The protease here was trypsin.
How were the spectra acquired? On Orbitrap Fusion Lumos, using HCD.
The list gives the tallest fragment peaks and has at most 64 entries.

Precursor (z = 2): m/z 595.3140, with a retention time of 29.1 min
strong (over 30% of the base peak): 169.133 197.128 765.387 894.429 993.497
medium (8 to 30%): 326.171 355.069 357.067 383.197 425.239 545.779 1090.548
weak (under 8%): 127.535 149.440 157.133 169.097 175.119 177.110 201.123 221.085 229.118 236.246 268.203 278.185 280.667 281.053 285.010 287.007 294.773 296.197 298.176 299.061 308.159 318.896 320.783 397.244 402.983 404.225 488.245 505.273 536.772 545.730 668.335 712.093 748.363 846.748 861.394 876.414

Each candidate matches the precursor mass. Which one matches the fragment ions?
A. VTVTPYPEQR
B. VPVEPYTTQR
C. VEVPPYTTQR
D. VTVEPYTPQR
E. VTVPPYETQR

Best fit: B

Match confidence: confident
Explained peaks: a2 169.133, y1 175.119, b2 197.128, int. VE-CO 201.123, int. VE 229.118, a3 268.203, b3-H2O 278.185, b3 296.197, int. PVE-H2O 308.159, int. PVE 326.171, y6^2+ 383.197, a4 397.244, y3 404.225, b4 425.239, y4-NH3 488.245, y4 505.273, y9-H2O^2+ 536.772, y9^2+ 545.779, y5 668.335, y6-NH3 748.363, y6 765.387, y7-H2O 876.414, y7 894.429, y8 993.497, y9 1090.548